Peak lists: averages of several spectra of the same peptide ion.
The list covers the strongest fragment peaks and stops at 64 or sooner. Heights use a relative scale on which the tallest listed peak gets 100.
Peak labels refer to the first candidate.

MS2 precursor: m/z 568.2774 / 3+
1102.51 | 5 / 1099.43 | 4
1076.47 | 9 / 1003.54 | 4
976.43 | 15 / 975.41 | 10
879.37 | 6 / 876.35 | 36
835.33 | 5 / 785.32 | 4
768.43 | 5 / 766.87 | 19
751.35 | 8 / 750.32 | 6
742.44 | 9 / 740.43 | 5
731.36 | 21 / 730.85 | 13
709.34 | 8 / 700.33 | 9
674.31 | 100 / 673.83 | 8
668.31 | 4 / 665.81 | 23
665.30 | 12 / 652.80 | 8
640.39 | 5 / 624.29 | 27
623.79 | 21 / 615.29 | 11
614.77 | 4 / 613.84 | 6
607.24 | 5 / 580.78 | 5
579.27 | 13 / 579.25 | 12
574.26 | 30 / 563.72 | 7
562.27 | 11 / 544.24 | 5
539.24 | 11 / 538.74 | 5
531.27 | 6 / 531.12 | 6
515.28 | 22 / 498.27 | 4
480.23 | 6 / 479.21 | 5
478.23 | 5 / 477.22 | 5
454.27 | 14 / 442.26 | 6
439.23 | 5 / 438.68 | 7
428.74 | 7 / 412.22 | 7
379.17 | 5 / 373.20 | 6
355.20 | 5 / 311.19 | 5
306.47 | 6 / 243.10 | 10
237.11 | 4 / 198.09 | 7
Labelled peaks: 478.23 [y4], 579.27 [y5 +T], 876.35 [y7 +C[+57.0215]H], 438.68 [y7 2+], 975.41 [y8 +V], 1076.47 [y9 +T], 538.74 [y9 2+], 574.26 [y10 2+ +A], 623.79 [y11 2+ +V], 674.31 [y12 2+ +T], 730.85 [y13 2+ +I], 243.10 [b4], 479.21 [y8-H2O 2+], 614.77 [y11-H2O 2+], 615.29 [y11-NH3 2+], 665.30 [y12-H2O 2+], 665.81 [y12-NH3 2+], 439.23 [b6-H2O], 562.27 [p-H2O 3+], 373.20 [TVAT internal], 624.29 [y11 2+ isotope], 731.36 [y13 2+ isotope]
Likeliest peptide: GGGAITVATVC[+57.0215]HTDTSR
Assignment confidence: high, 99%
Modified residues: carbamidomethylation on C11; Backbone bonds with an ion: 9 of 16

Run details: In terms of species, the sample is from Zea mays. Frag. method: CID.